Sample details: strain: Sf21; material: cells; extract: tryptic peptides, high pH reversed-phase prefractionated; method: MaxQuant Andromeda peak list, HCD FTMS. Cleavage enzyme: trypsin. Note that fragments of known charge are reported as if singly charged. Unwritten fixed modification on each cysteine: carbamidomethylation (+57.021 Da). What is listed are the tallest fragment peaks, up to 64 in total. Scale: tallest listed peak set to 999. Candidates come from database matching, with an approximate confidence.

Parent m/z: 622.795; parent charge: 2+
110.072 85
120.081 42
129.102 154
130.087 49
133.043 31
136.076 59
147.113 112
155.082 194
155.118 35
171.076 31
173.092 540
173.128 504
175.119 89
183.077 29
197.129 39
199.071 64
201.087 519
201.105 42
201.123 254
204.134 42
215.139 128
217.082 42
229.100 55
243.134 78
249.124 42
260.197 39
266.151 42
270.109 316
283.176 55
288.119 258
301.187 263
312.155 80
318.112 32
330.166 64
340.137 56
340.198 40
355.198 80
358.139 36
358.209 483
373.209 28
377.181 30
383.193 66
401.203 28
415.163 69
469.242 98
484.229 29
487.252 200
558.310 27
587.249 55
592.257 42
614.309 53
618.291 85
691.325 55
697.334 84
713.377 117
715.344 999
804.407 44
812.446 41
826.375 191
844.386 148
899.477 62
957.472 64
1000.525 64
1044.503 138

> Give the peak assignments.
* 147.113 = y1
* 204.134 = y2
* 301.187 = y3
* 358.209 = y4
* 487.252 = y5
* 618.291 = y6
* 715.344 = y7
* 844.386 = y8
* 957.472 = y9
* 1044.503 = y10
* 201.087 = b2
* 288.119 = b3
* 401.203 = b4
* 129.102 = y1-18
* 130.087 = y1-17
* 283.176 = y3-18
* 340.198 = y4-18
* 469.242 = y5-18
* 697.334 = y7-18
* 826.375 = y8-18
* 183.077 = b2-18
* 270.109 = b3-18
* 383.193 = b4-18
* 173.092 = a2
* 373.209 = a4
* 155.082 = int GP
* 173.128 = int SL-28
* 199.071 = int ES-18
* 201.105 = int PM-28
* 201.123 = int SL
* 215.139 = int LE-28
* 217.082 = int ES
* 229.100 = int PM
* 243.134 = int LE
* 312.155 = int ESL-18
* 318.112 = int MEG
* 330.166 = int ESL
* 415.163 = int PMEG

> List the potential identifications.
AESLEPMEGPGK
Confidence: 0.99

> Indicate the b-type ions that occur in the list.
b2, b3 and b4.

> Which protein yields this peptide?
Protein 4.1 homolog isoform X1 (LOC118277426, A0A9R0DGM8, Spodoptera frugiperda), residues 2807 to 2818; the same sequence is also encoded elsewhere (other genes: 1).

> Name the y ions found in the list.
y1, y2, y3, y4, y5, y6, y7, y8, y9 and y10.